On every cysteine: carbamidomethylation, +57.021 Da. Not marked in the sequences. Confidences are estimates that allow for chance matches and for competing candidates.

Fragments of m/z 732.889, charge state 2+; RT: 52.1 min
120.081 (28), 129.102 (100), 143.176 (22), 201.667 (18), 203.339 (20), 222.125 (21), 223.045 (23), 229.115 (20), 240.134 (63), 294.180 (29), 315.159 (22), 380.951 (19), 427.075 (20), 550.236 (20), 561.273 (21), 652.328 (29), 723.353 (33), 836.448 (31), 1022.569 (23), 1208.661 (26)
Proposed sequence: EKGQSVIAGSDVFK - highly likely
Modified residues: none
Elemental formula: C64H105N17O22
Intensity explained: 48%
Bond coverage: 3 of 13
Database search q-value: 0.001
Organism: Streptococcus pneumoniae
Precursor neutral mass: 1463.763 Da
Order not fixed by the main ion series: E1-V6, I7-A8, G9-V12, F13-K14
Ion assignments: 120.08 -> imm. F, 129.10 -> y1-H2O, 240.13 -> b2-H2O, 294.18 -> y2, 652.33 -> y6, 836.45 -> y8

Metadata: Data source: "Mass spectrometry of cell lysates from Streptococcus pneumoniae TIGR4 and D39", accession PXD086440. The study covers Streptococcus pneumoniae TIGR4 and Streptococcus pneumoniae D39. Sample conditions: strain: TIGR4; genotype: wild type; material: cell lysate; extract: size-exclusion fractions 4-5, >10 kDa, SDS-PAGE band. Enzymatic digestion was performed using trypsin. The mass spectrometer was Q Exactive HF.